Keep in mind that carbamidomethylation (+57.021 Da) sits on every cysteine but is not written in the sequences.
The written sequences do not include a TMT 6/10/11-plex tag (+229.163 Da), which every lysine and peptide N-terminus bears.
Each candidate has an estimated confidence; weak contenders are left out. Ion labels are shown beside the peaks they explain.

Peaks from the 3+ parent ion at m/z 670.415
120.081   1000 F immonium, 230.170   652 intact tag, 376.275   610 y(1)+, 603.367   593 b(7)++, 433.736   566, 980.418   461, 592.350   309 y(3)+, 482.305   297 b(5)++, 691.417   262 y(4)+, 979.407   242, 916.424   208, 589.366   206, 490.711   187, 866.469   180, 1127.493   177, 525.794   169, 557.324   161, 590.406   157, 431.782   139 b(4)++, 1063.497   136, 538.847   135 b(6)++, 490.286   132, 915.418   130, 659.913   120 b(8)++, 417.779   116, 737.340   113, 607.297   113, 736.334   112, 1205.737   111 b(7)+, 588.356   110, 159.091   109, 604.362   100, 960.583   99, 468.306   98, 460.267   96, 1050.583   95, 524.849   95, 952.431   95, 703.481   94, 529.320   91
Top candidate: KFGATLEIVTDK
Confidence: 99%
Modified residues: only the fixed ones
Elemental formula: C84[13C]12H160N17[15N]3O25
Share of listed intensity explained: 48%
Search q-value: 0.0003
Protein: Eukaryotic peptide chain release factor subunit 1 (ETF1, P62495)
Measured neutral mass: 2008.223 Da

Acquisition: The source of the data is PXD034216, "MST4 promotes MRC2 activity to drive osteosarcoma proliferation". Source organism: Homo sapiens. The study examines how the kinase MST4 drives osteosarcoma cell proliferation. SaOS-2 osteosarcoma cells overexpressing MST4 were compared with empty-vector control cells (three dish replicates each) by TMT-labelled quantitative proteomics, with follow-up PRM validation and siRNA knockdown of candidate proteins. Sample conditions: strain: SaOS-2; material: osteosarcoma cells; tmt mix: MST4 overexpression and empty vector control, three replicates each. Protein digestion was performed with trypsin. Precursors were fragmented using HCD; instrument: Orbitrap Fusion.